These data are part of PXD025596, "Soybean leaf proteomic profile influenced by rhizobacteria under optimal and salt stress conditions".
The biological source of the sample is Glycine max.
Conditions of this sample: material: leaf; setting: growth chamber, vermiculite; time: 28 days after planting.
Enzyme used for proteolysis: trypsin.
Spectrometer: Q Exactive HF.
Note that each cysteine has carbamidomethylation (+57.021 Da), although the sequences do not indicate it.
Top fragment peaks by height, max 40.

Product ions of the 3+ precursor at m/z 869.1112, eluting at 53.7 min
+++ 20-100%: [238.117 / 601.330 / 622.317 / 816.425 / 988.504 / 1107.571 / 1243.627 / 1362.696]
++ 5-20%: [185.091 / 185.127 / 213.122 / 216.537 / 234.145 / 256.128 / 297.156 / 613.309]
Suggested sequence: LAQGPGEKPSAAPSAPSATASQPAQASK
How sure: fairly high
Mods: none; Molecular formula: C110H181N33O40; Calculated mass: 2604.3144 Da; Mass error: -1.0 ppm; Cleavages seen: 7 of 27; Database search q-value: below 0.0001
Fragment annotation:
- 185.091: internal PS
- 185.127: b2
- 234.145: y2
- 238.117: internal PSA-H2O
- 256.128: internal PSA
- 297.156: internal QPA
- 601.330: y6
- 613.309: y13-H2O++
- 622.317: y13++
- 816.425: y8
- 988.504: y10
- 1107.571: b12
- 1243.627: y13
- 1362.696: b15